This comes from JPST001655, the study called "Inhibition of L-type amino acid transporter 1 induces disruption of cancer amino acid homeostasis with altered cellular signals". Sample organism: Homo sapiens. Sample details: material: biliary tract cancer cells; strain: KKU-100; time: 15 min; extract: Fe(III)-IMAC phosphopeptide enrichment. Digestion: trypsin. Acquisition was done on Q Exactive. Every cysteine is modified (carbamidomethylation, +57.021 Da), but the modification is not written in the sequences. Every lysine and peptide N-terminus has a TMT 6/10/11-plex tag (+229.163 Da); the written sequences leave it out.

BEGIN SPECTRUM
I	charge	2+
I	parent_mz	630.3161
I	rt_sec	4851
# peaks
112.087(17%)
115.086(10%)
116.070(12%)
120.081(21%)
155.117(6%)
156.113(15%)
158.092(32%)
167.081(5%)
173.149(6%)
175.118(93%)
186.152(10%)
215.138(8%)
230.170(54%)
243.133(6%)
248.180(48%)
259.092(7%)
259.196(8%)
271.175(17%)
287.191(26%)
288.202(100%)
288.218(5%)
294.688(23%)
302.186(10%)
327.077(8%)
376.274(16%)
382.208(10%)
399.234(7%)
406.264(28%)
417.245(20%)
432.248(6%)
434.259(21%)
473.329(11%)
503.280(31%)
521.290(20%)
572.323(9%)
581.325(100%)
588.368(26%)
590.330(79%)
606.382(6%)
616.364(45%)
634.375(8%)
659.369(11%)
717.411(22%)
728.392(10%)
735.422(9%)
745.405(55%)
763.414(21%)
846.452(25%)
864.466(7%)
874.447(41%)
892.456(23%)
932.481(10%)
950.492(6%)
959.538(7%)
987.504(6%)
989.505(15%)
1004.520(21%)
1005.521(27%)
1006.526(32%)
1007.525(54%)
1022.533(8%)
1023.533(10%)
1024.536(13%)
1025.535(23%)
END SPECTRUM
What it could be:
  GFS(ph)LEELR: 99%
Modified residues: phosphorylation on S3
Formula: C50[13C]4H88N12[15N]O19P
Calculated mass: 1258.6162 Da
Share of listed intensity explained: 52%
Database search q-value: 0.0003
Protein: Large ribosomal subunit protein eL13 (RPL13, P26373)
Taxon: Homo sapiens
Neutral mass: 1258.618 Da
Order not shown by the fragments: L4-E5
Identified fragments: {"immonium R-NH3": 112.087, "immonium F": 120.081, "y1-NH3": 158.092, "y1": 175.118, "LE-CO internal": 215.138, "tag ion": 230.170, "LE internal": 243.133, "EE internal": 259.092, "a1": 259.196, "y2-NH3": 271.175, "b1": 287.191, "y2": 288.202, "y3-H2O": 399.234, "a2": 406.264, "y3": 417.245, "b2": 434.259, "b3-H3PO4": 503.280, "parent-H3PO4^2": 581.325, "b4-H3PO4": 616.364, "y5": 659.369, "y6-H3PO4": 728.392, "b5-H3PO4": 745.405, "b6-H3PO4": 874.447}